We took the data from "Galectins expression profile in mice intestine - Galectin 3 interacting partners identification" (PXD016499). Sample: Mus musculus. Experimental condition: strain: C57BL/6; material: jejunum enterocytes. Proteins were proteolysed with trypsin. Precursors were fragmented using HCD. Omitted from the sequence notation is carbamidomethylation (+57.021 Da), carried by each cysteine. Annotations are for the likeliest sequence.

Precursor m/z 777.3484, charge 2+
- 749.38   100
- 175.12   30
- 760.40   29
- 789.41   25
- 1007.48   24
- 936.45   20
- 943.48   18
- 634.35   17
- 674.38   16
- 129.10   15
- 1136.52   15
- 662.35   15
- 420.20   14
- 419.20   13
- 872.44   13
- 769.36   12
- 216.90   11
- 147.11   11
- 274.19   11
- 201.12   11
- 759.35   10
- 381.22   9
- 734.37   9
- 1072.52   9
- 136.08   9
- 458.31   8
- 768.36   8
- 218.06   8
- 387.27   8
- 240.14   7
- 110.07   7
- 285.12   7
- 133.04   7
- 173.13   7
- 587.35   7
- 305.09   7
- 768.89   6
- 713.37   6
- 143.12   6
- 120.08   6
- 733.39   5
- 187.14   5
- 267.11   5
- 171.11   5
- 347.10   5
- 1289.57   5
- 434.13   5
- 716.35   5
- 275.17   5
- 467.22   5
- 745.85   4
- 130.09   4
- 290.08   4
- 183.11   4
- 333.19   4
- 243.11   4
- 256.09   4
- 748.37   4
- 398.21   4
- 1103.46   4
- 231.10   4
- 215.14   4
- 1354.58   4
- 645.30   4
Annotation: 133.04 C(cam) immonium | 173.13 a2 | 175.12 y1 | 183.11 b2-H2O | 201.12 b2 | 240.14 b3-H2O | 274.19 y2 | 305.09 int. SGC | 347.10 int. GCE | 387.27 y3 | 434.13 int. SGCE | 458.31 y4 | 587.35 y5 | 674.38 y6 | 789.41 y7 | 872.44 y8-CH4SO | 936.45 y8 | 943.48 y9-CH4SO | 1007.48 y9 | 1072.52 y10-CH4SO | 1136.52 y10 | 1289.57 y12-CH4SO
Best candidate: LSGCEAM(+15.99)DSEALVR - near certain, 99%
Modified residues: oxidation on M7
Elemental formula: C61H104N18O25S2
Explained intensity: 39%
Bond coverage: 11 of 13
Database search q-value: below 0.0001
Order taken from the database: L1-S2, G3-C4